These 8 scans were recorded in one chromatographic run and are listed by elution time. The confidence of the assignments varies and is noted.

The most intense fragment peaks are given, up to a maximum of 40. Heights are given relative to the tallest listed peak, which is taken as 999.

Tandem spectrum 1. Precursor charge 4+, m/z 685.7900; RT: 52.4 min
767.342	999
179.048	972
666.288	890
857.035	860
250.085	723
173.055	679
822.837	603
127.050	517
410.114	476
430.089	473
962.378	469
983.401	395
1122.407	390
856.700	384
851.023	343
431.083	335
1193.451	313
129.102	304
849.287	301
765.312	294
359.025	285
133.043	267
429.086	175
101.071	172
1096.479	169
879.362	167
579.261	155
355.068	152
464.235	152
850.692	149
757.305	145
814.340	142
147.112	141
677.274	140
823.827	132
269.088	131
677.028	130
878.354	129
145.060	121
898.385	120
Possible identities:
* GDGGITHSEEIN[Deamidated]GKDSSC[Carbamidomethyl]QTSDSTEK 0.85
Theoretical neutral mass: 2739.1413 Da | Cleavages seen: 9 of 25 | Organism: Homo sapiens | Observed mass: 2739.131 Da
Fragment annotation: {"101.071": "immonium Q", "129.102": "y1-H2O", "133.043": "immonium C(cam)", "145.060": "a2", "147.112": "y1", "173.055": "b2", "269.088": "b4-H2O", "464.235": "y4", "579.261": "y5", "666.288": "y6", "765.312": "y14 2+", "767.342": "y7", "822.837": "y15 2+", "856.700": "y24 3+", "857.035": "y24 3+ M+1", "879.362": "y16 2+", "983.401": "b10", "1096.479": "b11"}

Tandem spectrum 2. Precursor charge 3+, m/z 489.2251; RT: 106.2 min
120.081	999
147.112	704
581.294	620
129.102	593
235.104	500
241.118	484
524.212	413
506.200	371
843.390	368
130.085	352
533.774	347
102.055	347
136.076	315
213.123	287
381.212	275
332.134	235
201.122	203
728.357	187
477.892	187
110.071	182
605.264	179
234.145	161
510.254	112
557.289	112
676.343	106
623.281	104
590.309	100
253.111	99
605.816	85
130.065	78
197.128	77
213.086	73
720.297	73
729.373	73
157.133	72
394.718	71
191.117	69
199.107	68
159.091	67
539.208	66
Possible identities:
* HPDSSVN[Deamidated]FAEFSK 0.99
Theoretical neutral mass: 1464.6521 Da | Cleavages seen: 8 of 12 | Organism: Homo sapiens | Observed mass: 1464.653 Da
Fragment annotation: {"102.055": "immonium E", "110.071": "immonium H", "120.081": "immonium F", "129.102": "y1-H2O", "130.085": "y1-NH3", "147.112": "y1", "213.086": "PD internal", "234.145": "y2", "332.134": "b3-H2O", "381.212": "y3", "506.200": "b5-H2O", "510.254": "y4", "524.212": "b5", "581.294": "y5", "605.264": "b6-H2O", "623.281": "b6", "720.297": "b7-H2O", "728.357": "y6", "843.390": "y7"}

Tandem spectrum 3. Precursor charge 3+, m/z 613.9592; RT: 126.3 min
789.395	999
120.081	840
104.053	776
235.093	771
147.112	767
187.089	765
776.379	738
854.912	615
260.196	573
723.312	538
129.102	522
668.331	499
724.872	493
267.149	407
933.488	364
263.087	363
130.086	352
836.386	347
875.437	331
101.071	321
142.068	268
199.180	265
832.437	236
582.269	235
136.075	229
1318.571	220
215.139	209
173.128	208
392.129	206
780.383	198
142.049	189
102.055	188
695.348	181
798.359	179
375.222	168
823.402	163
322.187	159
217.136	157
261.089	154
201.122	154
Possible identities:
* MMEIMTREVQTN[Deamidated]DLK 0.55
* MMEIMTREVQ[Deamidated]TNDLK 0.45
The doubt is over which residue is modified.
Organism: Homo sapiens | Observed mass: 1838.856 Da
Fragment annotation under the best match: {"101.071": "immonium Q", "102.055": "immonium E", "104.053": "immonium M", "129.102": "y1-H2O", "130.086": "y1-NH3", "147.112": "y1", "235.093": "a2", "260.196": "y2", "261.089": "ME internal", "263.087": "b2", "375.222": "y3", "392.129": "b3", "668.331": "y11 2+", "724.872": "y12 2+", "780.383": "y13-H2O 2+", "789.395": "y13 2+", "854.912": "y14 2+"}

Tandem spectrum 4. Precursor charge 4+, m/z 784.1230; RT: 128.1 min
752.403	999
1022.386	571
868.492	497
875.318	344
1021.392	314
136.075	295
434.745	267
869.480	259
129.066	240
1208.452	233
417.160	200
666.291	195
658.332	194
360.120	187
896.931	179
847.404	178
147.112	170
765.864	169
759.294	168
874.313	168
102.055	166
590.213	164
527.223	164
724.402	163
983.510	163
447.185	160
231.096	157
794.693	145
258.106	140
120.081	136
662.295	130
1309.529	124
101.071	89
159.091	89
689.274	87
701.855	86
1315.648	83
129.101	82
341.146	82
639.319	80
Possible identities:
* GPQREALPM[Oxidation]DTEVYESPYADPEEIRPK 0.90
Theoretical neutral mass: 3132.4710 Da | Cleavages seen: 8 of 26 | Organism: Homo sapiens | Observed mass: 3132.463 Da
Fragment annotation: {"101.071": "immonium Q", "102.055": "immonium E", "129.101": "y1-H2O", "136.075": "immonium Y", "147.112": "y1", "360.120": "PM[Oxidation]D internal", "434.745": "y7 2+", "447.185": "PYAD internal", "590.213": "PM[Oxidation]DTE internal", "639.319": "b6", "662.295": "b12-H2O 2+", "689.274": "PM[Oxidation]DTEV internal", "724.402": "a7", "752.403": "b7", "765.864": "y13 2+", "794.693": "y20 3+", "847.404": "y14 2+", "868.492": "y7", "896.931": "y15 2+", "983.510": "y8"}

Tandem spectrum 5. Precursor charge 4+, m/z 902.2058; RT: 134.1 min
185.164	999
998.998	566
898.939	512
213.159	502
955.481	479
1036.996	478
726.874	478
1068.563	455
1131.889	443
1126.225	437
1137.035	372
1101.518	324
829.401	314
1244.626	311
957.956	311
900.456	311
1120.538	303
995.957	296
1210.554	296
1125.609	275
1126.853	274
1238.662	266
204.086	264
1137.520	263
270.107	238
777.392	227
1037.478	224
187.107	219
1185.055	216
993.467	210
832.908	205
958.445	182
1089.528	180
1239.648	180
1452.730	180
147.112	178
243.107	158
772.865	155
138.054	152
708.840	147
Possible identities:
* VIEEEQRLAGIENQSLDQTPQSHSSEQIQAIK 0.90
Theoretical neutral mass: 3604.7969 Da | Cleavages seen: 9 of 31 | Organism: Homo sapiens | Observed mass: 3604.794 Da
Fragment annotation: {"147.112": "y1", "185.164": "a2", "213.159": "b2", "243.107": "NQ internal", "726.874": "y13 2+", "777.392": "y14 2+", "832.908": "y15-NH3 2+", "898.939": "y16 2+", "955.481": "y17 2+", "998.998": "y18 2+", "1068.563": "b9", "1131.889": "y30 3+", "1238.662": "b11", "1452.730": "y13"}

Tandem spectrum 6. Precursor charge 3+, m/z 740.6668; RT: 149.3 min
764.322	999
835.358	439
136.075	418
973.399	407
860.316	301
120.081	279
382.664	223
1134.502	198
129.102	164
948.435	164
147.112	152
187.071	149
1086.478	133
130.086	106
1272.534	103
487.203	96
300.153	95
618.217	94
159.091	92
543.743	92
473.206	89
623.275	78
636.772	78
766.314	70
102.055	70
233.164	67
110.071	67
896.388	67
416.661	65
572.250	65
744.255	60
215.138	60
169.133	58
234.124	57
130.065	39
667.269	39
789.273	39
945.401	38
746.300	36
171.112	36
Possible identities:
* GDHNDSYALLGELAPC[Carbamidomethyl]GSTDK 0.99
Theoretical neutral mass: 2218.9801 Da | Cleavages seen: 10 of 20 | Organism: Homo sapiens | Observed mass: 2218.979 Da
Fragment annotation: {"102.055": "immonium E", "110.071": "immonium H", "129.102": "y1-H2O", "130.086": "y1-NH3", "136.075": "immonium Y", "147.112": "y1", "171.112": "LG internal", "187.071": "GE internal", "300.153": "LGE internal", "382.664": "y7 2+", "487.203": "b9 2+", "543.743": "b10 2+", "572.250": "b11 2+", "618.217": "PC[Carbamidomethyl]GSTD internal", "636.772": "b12 2+", "667.269": "y6", "746.300": "y7-H2O", "764.322": "y7", "789.273": "b7", "835.358": "y8", "860.316": "b8", "945.401": "a9", "948.435": "y9", "973.399": "b9", "1086.478": "b10", "1134.502": "y11", "1272.534": "b12"}

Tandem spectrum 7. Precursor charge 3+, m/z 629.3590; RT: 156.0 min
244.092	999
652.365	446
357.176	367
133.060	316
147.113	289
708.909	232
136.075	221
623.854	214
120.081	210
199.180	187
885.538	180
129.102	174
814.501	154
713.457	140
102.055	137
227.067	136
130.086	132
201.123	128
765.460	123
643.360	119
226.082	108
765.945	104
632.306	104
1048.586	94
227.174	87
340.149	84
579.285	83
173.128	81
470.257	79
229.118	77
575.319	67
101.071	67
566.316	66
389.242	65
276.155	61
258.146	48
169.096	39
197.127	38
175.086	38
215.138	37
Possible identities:
* DQLLLGPTYATPKVLEK 0.99
Theoretical neutral mass: 1885.0561 Da | Cleavages seen: 11 of 16 | Organism: Homo sapiens | Observed mass: 1885.055 Da
Fragment annotation: {"101.071": "immonium Q", "102.055": "immonium E", "129.102": "y1-H2O", "130.086": "y1-NH3", "136.075": "immonium Y", "147.113": "y1", "199.180": "LL-CO internal", "226.082": "b2-H2O", "227.067": "b2-NH3", "227.174": "LL internal", "244.092": "b2", "258.146": "y2-H2O", "276.155": "y2", "340.149": "b3-NH3", "357.176": "b3", "389.242": "y3", "470.257": "b4", "566.316": "b5-NH3", "623.854": "y11 2+", "643.360": "y12-H2O 2+", "652.365": "y12 2+", "708.909": "y13 2+", "713.457": "y6", "814.501": "y7", "885.538": "y8"}

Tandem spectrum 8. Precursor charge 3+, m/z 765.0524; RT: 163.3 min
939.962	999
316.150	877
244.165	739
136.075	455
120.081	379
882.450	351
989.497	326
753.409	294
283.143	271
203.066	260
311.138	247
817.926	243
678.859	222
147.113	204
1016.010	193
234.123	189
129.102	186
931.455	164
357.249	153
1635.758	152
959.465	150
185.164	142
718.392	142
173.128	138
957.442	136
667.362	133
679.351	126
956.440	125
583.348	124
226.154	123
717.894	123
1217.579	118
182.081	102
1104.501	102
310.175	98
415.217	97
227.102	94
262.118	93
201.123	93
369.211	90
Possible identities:
* SDLVN[Deamidated]EEATGQFRVYPELPK 0.99
Theoretical neutral mass: 2292.1274 Da | Cleavages seen: 12 of 19 | Organism: Homo sapiens | Observed mass: 2292.135 Da
Fragment annotation: {"120.081": "immonium F", "129.102": "y1-H2O", "136.075": "immonium Y", "147.113": "y1", "203.066": "b2", "226.154": "y2-H2O", "227.102": "PE internal", "244.165": "y2", "316.150": "b3", "357.249": "y3", "415.217": "b4", "583.348": "y5", "667.362": "y11 2+", "717.894": "y12 2+", "718.392": "y12 2+ M+1", "753.409": "y13 2+", "817.926": "y14 2+", "882.450": "y15 2+", "931.455": "y16-NH3 2+", "939.962": "y16 2+", "989.497": "y17 2+"}

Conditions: Origin (species): Homo sapiens. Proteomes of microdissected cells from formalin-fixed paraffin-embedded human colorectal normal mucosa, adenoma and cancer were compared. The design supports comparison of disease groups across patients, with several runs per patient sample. The sample: material: colorectal tissue, microdissected cells (FFPE); clinical group: normal mucosa. The digest was prepared with trypsin. Peptides were fragmented with HCD.